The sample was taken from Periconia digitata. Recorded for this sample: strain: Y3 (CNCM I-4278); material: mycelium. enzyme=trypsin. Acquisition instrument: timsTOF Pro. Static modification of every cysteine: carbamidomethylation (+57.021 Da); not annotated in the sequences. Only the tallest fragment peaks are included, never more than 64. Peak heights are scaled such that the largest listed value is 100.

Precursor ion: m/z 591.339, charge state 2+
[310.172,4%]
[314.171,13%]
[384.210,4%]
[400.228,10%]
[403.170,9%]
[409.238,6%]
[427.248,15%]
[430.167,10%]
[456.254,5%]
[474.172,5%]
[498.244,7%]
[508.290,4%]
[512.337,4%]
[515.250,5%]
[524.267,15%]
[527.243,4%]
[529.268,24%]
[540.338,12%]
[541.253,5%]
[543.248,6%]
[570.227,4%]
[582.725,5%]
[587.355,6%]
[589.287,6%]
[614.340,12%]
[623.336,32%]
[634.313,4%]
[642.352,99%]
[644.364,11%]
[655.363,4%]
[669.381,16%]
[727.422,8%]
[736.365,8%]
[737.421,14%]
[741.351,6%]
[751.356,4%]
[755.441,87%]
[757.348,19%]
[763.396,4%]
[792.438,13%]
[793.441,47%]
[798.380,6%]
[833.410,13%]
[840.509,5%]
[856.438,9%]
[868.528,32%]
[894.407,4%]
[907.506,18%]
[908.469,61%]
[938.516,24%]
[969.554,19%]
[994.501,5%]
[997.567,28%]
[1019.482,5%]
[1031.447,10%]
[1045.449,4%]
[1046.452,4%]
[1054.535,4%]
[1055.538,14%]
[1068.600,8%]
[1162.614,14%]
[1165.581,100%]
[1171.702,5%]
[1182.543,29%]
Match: LAELILEPQR
Chance of being right: 0.99
Close rivals: n/a
Molecular formula: C53H92N14O16
Calculated mass: 1180.6816 Da
Bond coverage: 7 of 9
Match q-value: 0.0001
Taxon: Periconia digitata
Measured neutral mass: 1180.663 Da
Residues whose order the peaks leave open: P8-R10
Fragment matches:
- y5, 642.352
- y6, 755.441
- y7, 868.528
- y8, 997.567
- y4, 529.268
- b4, 427.248
- y6-H2O, 737.421
- b3, 314.171
- b5, 540.338
- y3, 400.228
- y9, 1068.600
- b4-H2O, 409.238